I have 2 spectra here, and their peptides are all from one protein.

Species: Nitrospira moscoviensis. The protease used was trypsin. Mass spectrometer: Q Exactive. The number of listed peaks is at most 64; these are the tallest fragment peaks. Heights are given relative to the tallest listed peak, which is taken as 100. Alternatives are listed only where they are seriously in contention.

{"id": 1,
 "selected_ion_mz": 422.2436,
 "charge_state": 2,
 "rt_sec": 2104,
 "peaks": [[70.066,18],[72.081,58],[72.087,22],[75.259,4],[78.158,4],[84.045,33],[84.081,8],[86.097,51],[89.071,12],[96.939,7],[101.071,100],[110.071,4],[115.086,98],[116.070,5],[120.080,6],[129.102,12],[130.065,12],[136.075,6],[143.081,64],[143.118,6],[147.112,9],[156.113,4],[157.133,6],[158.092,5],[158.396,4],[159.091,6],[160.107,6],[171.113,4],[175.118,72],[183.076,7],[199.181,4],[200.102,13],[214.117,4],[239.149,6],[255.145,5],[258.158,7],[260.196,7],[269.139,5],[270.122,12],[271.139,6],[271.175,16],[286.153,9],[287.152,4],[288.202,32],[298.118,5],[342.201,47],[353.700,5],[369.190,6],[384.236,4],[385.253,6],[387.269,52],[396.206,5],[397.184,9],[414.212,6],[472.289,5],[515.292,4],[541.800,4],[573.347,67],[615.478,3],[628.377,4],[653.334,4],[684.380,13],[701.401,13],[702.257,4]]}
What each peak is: 101.071 = Imm-Q, 115.086 = a2, 175.118 = y1, 573.347 = y4, 143.081 = b2, 72.081 = Imm-V, 387.269 = y3, 86.097 = Imm-L/I, 84.045 = Imm-Q-17, 288.202 = y2, 271.175 = y2-17, 701.401 = y5, 200.102 = int AQ, 684.380 = y5-17, 286.153 = int WV, 258.158 = int WV-28, 271.139 = b3, 414.212 = int QWV, 159.091 = Imm-W, 158.092 = y1-17
Plausible peptides:
1. AAQWVIR 99%

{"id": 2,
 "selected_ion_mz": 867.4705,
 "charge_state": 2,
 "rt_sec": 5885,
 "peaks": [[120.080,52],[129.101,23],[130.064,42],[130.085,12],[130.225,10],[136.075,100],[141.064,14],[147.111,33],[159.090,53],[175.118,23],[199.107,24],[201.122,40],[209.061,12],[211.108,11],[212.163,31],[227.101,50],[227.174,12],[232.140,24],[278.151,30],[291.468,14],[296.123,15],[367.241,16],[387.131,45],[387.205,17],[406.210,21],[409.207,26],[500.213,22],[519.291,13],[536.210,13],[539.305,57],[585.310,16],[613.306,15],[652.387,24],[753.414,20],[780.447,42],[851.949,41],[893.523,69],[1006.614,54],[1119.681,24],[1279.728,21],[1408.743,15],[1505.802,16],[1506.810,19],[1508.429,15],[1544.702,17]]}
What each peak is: 893.523 = y8, 539.305 = y5, 1006.614 = y9, 387.131 = int PEC(cam), 780.447 = y7, 201.122 = a2, 652.387 = y6, 1119.681 = y10, 232.140 = y2, 175.118 = y1, 500.213 = int LPEC(cam), 1279.728 = y11, 753.414 = y13^2+, 1506.810 = y13 isotope, 387.205 = int C(cam)LL, 1505.802 = y13, 211.108 = b2-18
Plausible peptides:
1. DLPEC(cam)LLLQLGHLGR 99%

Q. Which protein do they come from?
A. RNA polymerase, sigma-54 (Sigma N) factor (rpoN, A0A0K2G9L8).

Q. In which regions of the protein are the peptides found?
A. DLPECLLLQLGHLGR (205-219), AAQWVIR (348-354).

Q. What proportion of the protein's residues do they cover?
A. Residues covered: 22; residues in the protein: 502; coverage: 4%.